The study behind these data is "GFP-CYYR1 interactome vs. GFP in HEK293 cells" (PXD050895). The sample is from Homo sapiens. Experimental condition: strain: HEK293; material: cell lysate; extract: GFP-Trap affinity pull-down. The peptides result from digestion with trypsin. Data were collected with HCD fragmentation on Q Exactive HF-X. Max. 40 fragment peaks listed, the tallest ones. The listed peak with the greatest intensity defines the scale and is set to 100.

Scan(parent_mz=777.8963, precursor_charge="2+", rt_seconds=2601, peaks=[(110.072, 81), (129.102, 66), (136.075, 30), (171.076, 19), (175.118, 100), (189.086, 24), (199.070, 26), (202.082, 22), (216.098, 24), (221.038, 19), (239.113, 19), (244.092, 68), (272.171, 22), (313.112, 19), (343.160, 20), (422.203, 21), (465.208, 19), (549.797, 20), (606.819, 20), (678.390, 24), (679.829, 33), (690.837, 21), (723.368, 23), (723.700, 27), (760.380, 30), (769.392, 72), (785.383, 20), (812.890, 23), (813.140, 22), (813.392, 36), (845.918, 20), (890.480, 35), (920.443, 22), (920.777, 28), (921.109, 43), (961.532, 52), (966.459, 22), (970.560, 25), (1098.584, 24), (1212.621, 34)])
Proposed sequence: NEVNHAIDRVTTSV [0.90]
Formula: C64H107N21O24 | Precursor error: -1.1 ppm | Intensity explained: 27% | From protein: Leucine-rich repeat-containing protein 1 (LRRC1, Q9BTT6) | Residues: 511-524 | Species: Homo sapiens | Measured neutral mass: 1553.778 Da | Residues whose order the peaks leave open: N1-E2, A6-V14
Explained peaks:
* 110.072 = imm. H
* 216.098 = a2
* 244.092 = b2
* 343.160 = b3
* 549.797 = y10^2+
* 606.819 = y11^2+
* 961.532 = y9
* 1098.584 = y10
* 1212.621 = y11